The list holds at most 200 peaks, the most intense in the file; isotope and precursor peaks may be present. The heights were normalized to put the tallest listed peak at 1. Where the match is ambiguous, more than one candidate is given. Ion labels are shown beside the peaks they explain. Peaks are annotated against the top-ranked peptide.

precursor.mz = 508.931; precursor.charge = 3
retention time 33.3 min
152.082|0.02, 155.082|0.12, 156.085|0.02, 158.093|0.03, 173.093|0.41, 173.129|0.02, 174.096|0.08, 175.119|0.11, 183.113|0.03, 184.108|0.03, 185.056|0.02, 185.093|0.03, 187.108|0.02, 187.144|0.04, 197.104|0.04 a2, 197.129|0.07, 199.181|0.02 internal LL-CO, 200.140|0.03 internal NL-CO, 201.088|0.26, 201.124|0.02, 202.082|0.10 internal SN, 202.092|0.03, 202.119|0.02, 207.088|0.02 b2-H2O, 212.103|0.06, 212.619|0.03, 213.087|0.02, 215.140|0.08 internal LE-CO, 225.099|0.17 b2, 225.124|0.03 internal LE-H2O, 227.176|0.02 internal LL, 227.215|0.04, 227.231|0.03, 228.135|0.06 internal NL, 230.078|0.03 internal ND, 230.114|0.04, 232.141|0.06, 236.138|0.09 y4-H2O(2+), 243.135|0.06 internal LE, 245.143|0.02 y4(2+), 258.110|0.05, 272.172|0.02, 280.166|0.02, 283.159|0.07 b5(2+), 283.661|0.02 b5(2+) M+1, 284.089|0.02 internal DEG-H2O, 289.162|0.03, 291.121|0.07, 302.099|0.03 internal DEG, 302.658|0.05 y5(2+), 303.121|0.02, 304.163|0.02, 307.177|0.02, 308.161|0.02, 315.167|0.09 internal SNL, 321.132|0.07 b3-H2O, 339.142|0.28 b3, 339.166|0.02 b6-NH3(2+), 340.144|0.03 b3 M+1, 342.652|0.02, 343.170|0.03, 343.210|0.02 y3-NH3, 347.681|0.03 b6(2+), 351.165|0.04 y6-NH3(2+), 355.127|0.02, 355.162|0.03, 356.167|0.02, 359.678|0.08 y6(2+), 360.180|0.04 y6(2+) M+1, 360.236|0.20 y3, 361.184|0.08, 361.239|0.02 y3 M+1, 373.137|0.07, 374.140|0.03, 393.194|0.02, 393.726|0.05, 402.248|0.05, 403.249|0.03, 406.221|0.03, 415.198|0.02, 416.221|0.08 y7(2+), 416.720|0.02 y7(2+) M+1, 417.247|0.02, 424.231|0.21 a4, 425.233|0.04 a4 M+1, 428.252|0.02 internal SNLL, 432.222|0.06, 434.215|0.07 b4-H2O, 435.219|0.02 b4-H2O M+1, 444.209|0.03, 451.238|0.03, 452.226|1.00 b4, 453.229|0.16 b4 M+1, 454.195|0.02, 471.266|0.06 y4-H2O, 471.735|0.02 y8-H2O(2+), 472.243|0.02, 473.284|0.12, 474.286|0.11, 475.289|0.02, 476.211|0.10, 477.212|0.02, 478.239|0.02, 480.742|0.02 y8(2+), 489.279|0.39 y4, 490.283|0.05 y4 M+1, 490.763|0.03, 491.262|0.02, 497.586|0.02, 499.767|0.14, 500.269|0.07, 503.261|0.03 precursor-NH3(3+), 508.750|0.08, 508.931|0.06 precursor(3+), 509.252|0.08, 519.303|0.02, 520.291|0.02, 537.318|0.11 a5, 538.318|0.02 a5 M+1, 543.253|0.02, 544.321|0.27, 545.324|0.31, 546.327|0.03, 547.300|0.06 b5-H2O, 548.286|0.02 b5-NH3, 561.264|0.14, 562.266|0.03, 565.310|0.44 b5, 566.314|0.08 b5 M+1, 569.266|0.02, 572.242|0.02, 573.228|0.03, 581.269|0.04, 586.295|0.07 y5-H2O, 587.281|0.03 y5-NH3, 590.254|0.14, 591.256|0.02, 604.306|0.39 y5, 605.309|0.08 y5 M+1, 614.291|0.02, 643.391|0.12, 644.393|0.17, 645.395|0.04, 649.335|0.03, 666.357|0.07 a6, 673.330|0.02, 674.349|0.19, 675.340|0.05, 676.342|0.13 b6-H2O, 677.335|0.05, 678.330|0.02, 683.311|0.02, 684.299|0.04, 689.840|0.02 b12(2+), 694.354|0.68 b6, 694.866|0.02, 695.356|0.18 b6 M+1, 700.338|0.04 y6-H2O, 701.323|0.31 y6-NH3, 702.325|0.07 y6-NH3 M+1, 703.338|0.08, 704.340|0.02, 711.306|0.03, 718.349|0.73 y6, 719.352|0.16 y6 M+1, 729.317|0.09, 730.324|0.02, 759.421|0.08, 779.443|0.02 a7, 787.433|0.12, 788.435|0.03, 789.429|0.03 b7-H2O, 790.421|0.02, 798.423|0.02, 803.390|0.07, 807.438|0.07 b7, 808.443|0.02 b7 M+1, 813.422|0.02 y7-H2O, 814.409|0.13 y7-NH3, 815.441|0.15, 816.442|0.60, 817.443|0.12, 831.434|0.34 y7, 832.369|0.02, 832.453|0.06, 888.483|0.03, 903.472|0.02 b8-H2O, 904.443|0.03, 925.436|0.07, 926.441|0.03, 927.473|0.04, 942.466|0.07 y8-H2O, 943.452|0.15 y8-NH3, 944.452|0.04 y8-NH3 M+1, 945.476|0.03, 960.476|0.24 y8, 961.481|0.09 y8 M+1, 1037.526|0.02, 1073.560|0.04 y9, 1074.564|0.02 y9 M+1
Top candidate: HSNLLELNDEGRK
ID confidence: secure, 99%
PTMs: none; Bond coverage: 10 of 12; From protein: La ribonucleoprotein 6, translational regulator a (larp6a, Q6PHD4); Taxon: Danio rerio; Measured neutral mass: 1523.771 Da; Residues whose order the peaks leave open: H1-S2, G11-R12
Probable co-eluting peptide: AEGDVAALNR (2+), giving y1 175.12, b2 201.09, b3 258.11, y2 289.16, b4 373.14, y3 402.25, y4 473.28, y5 544.32, y6 643.39, y8 815.44

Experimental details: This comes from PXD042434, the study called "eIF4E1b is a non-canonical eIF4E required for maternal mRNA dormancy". Taxonomy: Danio rerio. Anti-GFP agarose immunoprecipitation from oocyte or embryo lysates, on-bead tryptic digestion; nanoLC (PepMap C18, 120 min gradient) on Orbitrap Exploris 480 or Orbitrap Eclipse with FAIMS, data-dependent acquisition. The digesting enzyme was trypsin. MS2 fragmentation method: HCD.